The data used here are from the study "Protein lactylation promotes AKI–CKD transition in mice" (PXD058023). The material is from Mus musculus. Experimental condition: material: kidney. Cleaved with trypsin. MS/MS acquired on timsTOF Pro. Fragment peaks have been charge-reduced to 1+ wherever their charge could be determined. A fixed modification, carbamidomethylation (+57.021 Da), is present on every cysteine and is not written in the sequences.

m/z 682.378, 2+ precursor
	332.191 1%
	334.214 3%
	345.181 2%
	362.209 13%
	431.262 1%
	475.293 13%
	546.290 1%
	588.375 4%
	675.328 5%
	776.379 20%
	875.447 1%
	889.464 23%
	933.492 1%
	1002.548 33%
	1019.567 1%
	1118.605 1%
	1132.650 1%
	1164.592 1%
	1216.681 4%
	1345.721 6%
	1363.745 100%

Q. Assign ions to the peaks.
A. y3+ = 332.19, a2+ = 334.21, b2-NH3+ = 345.18, b2+ = 362.21, y4+ = 431.26, b3+ = 475.29, y5+ = 546.29, b4+ = 588.38, y6+ = 675.33, y7+ = 776.38, y8+ = 889.46, b7+ = 933.49, y9+ = 1002.55, y10+ = 1216.68, precursor+ = 1363.75

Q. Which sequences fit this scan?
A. FK[hydroxyisobutyryl]LITEDVQGK
Conf.: highly likely

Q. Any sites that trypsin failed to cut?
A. Zero.

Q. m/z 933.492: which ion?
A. m/z 933.492 is assigned as b7+, that is, the first 7 residues (FKLITED), charge 1+.

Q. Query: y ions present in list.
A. y3, y4, y5, y6, y7, y8, y9 and y10.